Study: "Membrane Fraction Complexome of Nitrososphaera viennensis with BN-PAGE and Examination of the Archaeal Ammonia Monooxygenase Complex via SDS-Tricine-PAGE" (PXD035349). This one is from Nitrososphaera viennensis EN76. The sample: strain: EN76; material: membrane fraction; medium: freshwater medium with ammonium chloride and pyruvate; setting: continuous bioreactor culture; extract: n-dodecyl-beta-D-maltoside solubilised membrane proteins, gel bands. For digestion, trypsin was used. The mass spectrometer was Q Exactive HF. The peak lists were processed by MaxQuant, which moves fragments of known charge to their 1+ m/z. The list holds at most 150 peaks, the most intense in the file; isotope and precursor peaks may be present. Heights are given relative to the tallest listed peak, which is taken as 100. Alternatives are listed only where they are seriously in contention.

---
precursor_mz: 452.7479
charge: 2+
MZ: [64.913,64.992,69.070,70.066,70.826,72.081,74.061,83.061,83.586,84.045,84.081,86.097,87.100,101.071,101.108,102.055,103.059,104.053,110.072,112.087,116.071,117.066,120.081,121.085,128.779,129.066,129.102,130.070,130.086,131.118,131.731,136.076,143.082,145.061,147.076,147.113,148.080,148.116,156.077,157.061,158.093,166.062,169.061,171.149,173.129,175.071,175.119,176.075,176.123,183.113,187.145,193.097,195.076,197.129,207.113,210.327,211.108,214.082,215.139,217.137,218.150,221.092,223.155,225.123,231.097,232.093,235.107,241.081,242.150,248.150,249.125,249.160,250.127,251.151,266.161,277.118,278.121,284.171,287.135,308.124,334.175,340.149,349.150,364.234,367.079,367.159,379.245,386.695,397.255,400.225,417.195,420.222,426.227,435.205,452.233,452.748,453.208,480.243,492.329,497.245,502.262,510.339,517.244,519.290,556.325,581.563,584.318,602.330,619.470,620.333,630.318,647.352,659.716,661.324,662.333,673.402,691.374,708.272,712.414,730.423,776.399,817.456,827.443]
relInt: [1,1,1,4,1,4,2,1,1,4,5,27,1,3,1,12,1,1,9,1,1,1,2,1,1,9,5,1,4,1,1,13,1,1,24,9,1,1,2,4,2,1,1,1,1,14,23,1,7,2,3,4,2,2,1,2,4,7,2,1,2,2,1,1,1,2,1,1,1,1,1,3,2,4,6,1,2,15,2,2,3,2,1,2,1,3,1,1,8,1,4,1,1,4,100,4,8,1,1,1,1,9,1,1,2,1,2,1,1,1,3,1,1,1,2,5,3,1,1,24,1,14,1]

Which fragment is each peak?
imm. K-NH3 at 84.081, imm. L/I at 86.097, imm. L/I 13C at 87.100, imm. K at 101.108, imm. H at 110.072, internal-SG-CO at 117.066, y1-H2O at 129.102, y1-NH3 at 130.086, imm. Y at 136.076, internal-SG at 145.061, a2 at 147.076, y1 at 147.113, a2 13C at 148.080, y1 13C at 148.116, b2-H2O at 157.061, b2 at 175.071, b2 13C at 176.075, internal-GY-CO at 193.097, b3-H2O at 214.082, internal-GY at 221.092, internal-LH-CO at 223.155, b3 at 232.093, internal-LH at 251.151, y2-H2O at 266.161, y2 at 284.171, internal-SGY at 308.124, internal-GYL at 334.175, internal-LLH at 364.234, y3-H2O at 379.245, y3 at 397.255, y7-H2O²⁺ at 400.225, precursor²⁺ at 452.748, y4-H2O at 492.329, y4 at 510.339, y5 at 673.402, y6 at 730.423, y7 at 817.456

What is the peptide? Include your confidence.
SSGYLLHK
Estimated probability: 99%

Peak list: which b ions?
b2 and b3.

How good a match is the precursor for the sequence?
The mass error is -0.2 ppm, as the calculated m/z is 452.7480.